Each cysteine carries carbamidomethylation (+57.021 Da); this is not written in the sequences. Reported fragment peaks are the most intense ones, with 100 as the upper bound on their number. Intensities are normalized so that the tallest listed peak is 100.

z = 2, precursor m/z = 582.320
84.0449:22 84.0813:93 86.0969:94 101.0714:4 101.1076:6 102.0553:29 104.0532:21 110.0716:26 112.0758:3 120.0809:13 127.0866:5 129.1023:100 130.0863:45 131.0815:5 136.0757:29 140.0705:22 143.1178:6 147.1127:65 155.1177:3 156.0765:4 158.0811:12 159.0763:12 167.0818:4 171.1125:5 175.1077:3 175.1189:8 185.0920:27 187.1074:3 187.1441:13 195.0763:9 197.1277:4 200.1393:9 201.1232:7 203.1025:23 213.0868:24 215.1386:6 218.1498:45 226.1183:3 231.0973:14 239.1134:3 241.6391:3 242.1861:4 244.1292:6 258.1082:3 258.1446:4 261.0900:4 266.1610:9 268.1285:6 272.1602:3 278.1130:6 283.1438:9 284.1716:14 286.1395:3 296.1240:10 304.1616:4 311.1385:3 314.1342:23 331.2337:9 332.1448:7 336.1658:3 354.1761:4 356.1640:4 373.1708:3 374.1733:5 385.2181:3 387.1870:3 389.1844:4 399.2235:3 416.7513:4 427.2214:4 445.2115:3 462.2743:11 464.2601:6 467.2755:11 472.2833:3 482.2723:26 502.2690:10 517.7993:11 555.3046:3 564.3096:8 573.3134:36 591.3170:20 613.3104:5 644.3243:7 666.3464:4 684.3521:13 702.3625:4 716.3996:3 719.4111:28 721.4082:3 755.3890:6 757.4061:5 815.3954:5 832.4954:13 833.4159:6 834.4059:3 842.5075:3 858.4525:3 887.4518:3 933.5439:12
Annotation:
ion	m/z
Imm-E-H2O	84.0449
Imm-K-NH3	84.0813
Imm-L/I	86.0969
Imm-K	101.1076
a1+	102.0553
Imm-M	104.0532
y1-H2O+	129.1023
y1-NH3+	130.0863
y1+	147.1127
internal TL-CO	187.1441
internal TL-H2O	197.1277
y2-H2O+	200.1393
y2-NH3+	201.1232
a2+	203.1025
b2-H2O+	213.0868
internal TL	215.1386
y2+	218.1498
b2+	231.0973
internal LK	242.1861
internal KE	258.1446
internal EM	261.0900
b3-H2O+	314.1342
y3+	331.2337
b3+	332.1448
internal EML-H2O	356.1640
internal EML	374.1733
internal KEM	389.1844
y7++	416.7513
b4-H2O+	427.2214
internal EMLA	445.2115
y4+	462.2743
y8++	467.2755
internal LKEM	502.2690
y9++	517.7993
y5+	591.3170
b6-H2O+	684.3521
b6+	702.3625
y6+	719.4111
b7-H2O+	815.3954
y7+	832.4954
y8+	933.5439
What it could be:
1. ETTLKEMLAK [high]
Modified residues: none; Elemental formula: C50H90N12O17S; Calculated mass: 1162.6268 Da; Intensity explained: 66%; Cleavages seen: 9 of 9; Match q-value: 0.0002; From protein: Large ribosomal subunit protein uL13 (rplM, C7G8L1); Residues: 86-95; Measured neutral mass: 1162.625 Da; Order not shown by the fragments: none
Further peaks fit a co-eluting peptide: TGLDKEITEAAMPTHK (3+), giving b2+ 159.0763, b3+ 272.1602, y2+ 284.1716, y3+ 385.2181, b4+ 387.1870, y4+ 482.2723, y5+ 613.3104, b6+ 644.3243, y7+ 755.3890, b7+ 757.4061, b8+ 858.4525

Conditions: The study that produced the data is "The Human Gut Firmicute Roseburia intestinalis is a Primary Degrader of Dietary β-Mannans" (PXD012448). The sample is from Roseburia intestinalis L1-82. The sample: strain: L1-82; genome: PRJNA30005; medium: YCFA with 0.5% acetylated galactoglucomannan; time: mid-exponential phase. Protease used: trypsin. Note that the data were acquired on Q Exactive with HCD fragmentation.